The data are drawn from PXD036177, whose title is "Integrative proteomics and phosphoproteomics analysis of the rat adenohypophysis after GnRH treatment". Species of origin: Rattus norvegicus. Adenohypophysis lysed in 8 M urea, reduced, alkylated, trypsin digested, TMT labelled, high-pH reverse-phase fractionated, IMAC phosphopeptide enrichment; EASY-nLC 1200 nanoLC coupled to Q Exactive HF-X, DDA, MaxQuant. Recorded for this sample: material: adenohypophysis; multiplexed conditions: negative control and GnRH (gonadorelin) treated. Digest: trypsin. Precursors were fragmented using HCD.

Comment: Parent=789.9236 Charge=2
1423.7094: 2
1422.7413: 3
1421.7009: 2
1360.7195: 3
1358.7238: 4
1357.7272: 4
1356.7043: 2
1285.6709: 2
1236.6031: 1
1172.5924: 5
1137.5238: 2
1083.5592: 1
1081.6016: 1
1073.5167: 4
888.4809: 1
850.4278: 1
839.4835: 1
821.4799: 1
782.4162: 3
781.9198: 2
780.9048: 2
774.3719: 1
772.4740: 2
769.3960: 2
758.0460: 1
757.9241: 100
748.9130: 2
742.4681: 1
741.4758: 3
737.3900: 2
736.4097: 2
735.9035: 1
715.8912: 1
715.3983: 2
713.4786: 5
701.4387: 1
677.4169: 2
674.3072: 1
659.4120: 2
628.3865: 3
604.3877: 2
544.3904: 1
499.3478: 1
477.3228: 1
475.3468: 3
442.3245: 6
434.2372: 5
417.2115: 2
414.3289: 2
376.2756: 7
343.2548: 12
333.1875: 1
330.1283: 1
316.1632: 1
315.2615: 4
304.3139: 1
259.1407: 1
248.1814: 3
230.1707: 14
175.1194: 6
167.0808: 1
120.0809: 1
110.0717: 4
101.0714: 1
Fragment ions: precursor-CH4SO 2+ at 757.9241, intact tag at 230.1707, b_1 at 343.2548, b_2 at 442.3245, y_1 at 175.1194, y_4 at 434.2372, y_11-CH4SO at 1172.5924, a_5 at 713.4786, a_1 at 315.2615, b_4 at 628.3865, b_5 at 741.4758, y_4-NH3 at 417.2115, a_2 at 414.3289, b_10-H2O at 1285.6709, y_10 at 1137.5238, y_7-CH4SO at 774.3719, y_3 at 333.1875, y_11 at 1236.6031, y_3-NH3 at 316.1632, y_2-NH3 at 259.1407, b_3 at 499.3478, y_6-NH3 at 674.3072, immonium Q at 101.0714
Peptide call: (tmt)-LVGEIM(ox)QETGTR
Estimated confidence: 0.99
Chemical formula: C63[13C]4H116N17[15N]O23S | Calculated mass: 1577.8286 Da | Error: +2.6 ppm | Matched intensity: 67% | Backbone bonds with an ion: 8 of 11 | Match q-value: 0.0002 | Protein: Vigilin (Hdlbp, Q9Z1A6) | Residues: 244-255 | Neutral mass: 1577.833 Da | Residues the ladder does not order: M6-E8, G10-T11